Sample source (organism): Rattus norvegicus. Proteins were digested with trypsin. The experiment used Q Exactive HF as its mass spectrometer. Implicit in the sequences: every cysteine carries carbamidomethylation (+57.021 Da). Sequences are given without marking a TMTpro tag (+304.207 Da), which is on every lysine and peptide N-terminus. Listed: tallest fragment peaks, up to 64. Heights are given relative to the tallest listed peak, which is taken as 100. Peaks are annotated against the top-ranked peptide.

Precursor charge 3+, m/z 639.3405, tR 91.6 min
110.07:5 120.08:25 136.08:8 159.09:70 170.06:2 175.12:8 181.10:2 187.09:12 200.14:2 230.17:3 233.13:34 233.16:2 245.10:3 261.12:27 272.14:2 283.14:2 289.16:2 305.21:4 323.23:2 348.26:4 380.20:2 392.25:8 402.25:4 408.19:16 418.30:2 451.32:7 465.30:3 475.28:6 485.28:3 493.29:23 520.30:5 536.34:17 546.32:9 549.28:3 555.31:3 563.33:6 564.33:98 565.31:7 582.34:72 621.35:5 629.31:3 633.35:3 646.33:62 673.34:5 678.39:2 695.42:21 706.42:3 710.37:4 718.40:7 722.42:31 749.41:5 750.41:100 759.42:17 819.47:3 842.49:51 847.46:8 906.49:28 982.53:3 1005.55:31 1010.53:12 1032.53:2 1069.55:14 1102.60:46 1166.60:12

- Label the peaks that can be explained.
  m/z 175.12: y1
m/z 289.16: y2
m/z 402.25: y3
m/z 549.28: y4
m/z 646.33: y5
m/z 759.42: y6
m/z 906.49: y7
m/z 1069.55: y8
m/z 1166.60: y9
m/z 392.25: b1
m/z 493.29: b2
m/z 564.33: b3
m/z 750.41: b4
m/z 847.46: b5
m/z 1010.53: b6
m/z 272.14: y2-NH3
m/z 485.28: y4-CH4SO
m/z 582.34: y5-CH4SO
m/z 629.31: y5-NH3
m/z 695.42: y6-CH4SO
m/z 842.49: y7-CH4SO
m/z 1005.55: y8-CH4SO
m/z 1102.60: y9-CH4SO
m/z 475.28: b2-H2O
m/z 546.32: b3-H2O
m/z 465.30: a2
m/z 536.34: a3
m/z 722.42: a4
m/z 819.47: a5
m/z 982.53: a6
m/z 233.13: int. PY-CO
m/z 245.10: int. PM[Oxidation]
m/z 261.12: int. PY
m/z 408.19: int. PYF
m/z 120.08: F immonium
m/z 136.08: Y immonium
m/z 159.09: W immonium
m/z 305.21: intact tag

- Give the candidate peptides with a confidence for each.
  STAWPYFLPM[Oxidation]LNR
Chance of being right: 0.99

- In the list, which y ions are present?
  y1, y2, y3, y4, y5, y6, y7, y8 and y9.

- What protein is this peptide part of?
  V-type proton ATPase subunit H (Atp6v1h, A0A8I5ZWI2), residues 120 to 132.

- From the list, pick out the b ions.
  b1, b2, b3, b4, b5 and b6.

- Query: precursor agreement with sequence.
  We calculate m/z 639.3402, so the error is +0.5 ppm.